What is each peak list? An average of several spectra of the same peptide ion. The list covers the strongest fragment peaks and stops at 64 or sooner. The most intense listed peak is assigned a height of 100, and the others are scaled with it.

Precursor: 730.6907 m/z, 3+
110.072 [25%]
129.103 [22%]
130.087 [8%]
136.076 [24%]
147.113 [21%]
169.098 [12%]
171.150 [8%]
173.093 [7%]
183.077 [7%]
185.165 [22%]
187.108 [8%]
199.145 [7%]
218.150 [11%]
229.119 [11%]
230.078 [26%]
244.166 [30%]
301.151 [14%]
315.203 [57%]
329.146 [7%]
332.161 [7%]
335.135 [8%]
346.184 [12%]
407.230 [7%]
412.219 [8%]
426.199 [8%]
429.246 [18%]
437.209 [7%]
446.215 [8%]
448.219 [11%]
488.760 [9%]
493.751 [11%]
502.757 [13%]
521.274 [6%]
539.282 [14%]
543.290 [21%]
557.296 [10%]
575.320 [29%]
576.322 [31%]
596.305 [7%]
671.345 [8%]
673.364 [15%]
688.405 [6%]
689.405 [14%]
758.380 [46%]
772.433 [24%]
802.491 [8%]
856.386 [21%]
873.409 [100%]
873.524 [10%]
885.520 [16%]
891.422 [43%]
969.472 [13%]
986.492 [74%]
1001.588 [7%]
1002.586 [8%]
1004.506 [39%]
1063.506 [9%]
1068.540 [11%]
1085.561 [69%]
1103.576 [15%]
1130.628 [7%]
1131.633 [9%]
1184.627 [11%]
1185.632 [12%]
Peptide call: EAGHVDGPEEFHLVIVDNGR
Probability: 0.60
Could also be: -
Fragment assignments:
m/z 346.184: y3
m/z 673.364: y6
m/z 772.433: y7
m/z 885.520: y8
m/z 329.146: y3-NH3
m/z 576.322: y10-H2O(2+)
m/z 986.492: y18-H2O(2+)
m/z 183.077: b2-H2O
m/z 173.093: a2
m/z 110.072: imm. H

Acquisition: Derived from Escherichia coli. The technique used to fragment the peptides was HCD.